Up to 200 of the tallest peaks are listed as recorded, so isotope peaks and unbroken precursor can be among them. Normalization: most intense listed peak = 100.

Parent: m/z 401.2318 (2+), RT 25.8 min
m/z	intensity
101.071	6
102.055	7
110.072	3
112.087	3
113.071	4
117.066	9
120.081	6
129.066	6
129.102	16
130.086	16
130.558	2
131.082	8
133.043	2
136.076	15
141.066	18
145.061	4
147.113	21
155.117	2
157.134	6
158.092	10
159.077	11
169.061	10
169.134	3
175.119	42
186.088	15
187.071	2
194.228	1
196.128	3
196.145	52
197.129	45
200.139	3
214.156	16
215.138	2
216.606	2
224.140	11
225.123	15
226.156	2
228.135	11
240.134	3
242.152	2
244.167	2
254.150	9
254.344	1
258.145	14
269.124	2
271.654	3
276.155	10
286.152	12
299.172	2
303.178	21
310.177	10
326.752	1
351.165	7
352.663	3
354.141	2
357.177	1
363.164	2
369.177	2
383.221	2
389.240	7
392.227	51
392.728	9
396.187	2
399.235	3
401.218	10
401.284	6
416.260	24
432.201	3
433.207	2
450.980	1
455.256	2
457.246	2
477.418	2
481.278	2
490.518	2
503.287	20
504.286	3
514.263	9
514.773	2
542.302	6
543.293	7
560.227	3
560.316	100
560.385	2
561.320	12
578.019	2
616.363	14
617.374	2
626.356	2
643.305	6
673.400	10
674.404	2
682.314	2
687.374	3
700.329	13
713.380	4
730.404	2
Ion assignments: 101.071 a1, 112.087 imm. R-NH3, 117.066 int. GS-CO, 145.061 int. GS, 158.092 y1-NH3, 175.119 y1, 214.156 a2, 224.140 b2-H2O, 225.123 b2-NH3, 240.134 int. LGS-H2O, 242.152 b2, 258.145 int. LGS, 271.654 y5-H2O^2, 286.152 y2-NH3, 299.172 b3, 303.178 y2, 369.177 b4-NH3, 392.227 prec-H2O^2, 392.728 prec-H2O^2 13C, 399.235 y3-NH3, 416.260 y3, 481.278 b5-H2O, 542.302 y5-H2O, 543.293 y5-NH3, 560.316 y5, 561.320 y5 13C, 673.400 y6, 674.404 y6 13C
Top candidate: QLGSLQR
Confidence: 0.99
Monoisotopic mass: 800.4505 Da | Mass error: -1.7 ppm | Backbone bonds with an ion: 6 of 6 | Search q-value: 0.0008 | Taxon: Homo sapiens | Observed mass: 800.449 Da
Likely also present: TGEGFYK/2 at m/z 401.19, with 147.113 y1, 159.077 b2, 310.177 y2, 457.246 y3, 514.263 y4, 643.305 y5, 700.329 y6

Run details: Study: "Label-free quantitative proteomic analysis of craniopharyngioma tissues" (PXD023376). Species of origin: Homo sapiens. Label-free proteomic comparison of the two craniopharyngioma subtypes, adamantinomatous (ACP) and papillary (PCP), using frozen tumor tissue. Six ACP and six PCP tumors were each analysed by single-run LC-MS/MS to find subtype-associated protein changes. Experimental condition: material: tumor tissue; clinical group: adamantinomatous craniopharyngioma. Proteolytic enzyme: trypsin. The mass spectrometer used was Q Exactive Plus, with HCD as the fragmentation method.